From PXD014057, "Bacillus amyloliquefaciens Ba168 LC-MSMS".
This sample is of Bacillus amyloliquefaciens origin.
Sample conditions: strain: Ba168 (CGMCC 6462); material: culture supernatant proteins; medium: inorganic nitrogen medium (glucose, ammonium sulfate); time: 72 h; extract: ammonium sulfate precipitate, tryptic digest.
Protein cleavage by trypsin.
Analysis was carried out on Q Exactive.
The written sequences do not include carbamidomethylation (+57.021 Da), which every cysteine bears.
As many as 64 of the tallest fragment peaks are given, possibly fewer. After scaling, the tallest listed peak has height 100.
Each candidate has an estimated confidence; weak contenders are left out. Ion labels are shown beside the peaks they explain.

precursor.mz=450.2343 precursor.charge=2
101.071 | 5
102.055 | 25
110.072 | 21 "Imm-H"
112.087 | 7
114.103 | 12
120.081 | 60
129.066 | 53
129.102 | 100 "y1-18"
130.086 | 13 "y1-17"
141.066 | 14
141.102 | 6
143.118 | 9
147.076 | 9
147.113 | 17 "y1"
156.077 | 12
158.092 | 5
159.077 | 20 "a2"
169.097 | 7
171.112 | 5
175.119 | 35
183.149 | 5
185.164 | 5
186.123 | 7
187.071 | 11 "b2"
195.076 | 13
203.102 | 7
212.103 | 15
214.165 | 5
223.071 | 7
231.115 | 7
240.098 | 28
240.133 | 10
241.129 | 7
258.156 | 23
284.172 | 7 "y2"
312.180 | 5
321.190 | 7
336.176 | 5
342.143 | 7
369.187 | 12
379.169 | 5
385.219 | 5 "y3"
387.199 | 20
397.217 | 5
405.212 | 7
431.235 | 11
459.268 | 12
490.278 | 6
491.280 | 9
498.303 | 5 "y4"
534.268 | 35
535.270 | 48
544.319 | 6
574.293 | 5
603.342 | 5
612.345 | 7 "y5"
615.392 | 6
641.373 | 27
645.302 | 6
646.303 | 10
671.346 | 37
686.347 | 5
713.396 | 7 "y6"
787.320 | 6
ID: ADTNLTHK (confidence 90%)
Theoretical neutral mass: 898.4508 Da
Precursor mass error: +3.6 ppm
Share of listed intensity explained: 23%
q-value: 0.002
Residues the ladder does not order: A1-D2